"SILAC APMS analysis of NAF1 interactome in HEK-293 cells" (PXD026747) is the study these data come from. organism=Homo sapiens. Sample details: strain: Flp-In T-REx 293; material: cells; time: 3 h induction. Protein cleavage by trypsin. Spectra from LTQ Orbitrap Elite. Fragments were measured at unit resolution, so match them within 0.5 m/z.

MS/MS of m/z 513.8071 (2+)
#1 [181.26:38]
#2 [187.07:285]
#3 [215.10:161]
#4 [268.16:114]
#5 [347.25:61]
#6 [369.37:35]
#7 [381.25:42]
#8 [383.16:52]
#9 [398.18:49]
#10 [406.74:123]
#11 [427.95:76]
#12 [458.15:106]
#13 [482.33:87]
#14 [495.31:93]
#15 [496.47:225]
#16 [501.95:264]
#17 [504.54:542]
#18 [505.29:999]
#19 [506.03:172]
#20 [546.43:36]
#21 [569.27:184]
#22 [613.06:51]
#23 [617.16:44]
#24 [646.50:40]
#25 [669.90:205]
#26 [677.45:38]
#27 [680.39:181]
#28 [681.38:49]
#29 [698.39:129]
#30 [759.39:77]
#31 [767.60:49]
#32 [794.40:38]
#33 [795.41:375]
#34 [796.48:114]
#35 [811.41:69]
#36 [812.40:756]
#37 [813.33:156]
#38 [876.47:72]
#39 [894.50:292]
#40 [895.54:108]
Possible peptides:
1. K(+4)VDWLTEK(+4): confident, 99%
Modified residues: a SILAC label on K1 and a SILAC label on K8; Theoretical neutral mass: 1025.5997 Da; Precursor error: -0.1 ppm; Measured neutral mass: 1025.600 Da; Order taken from the database: W4-L5, T6-K8
Peak annotations: {"b2-NH3": 215.10, "b3": 347.25, "y3": 381.25, "y6^2": 398.18, "precursor-H2O^2": 504.54, "b5": 646.50, "y5": 680.39, "y5 M+1": 681.38, "y6": 795.41, "y6 M+1": 796.48, "y7": 894.50, "y7 M+1": 895.54}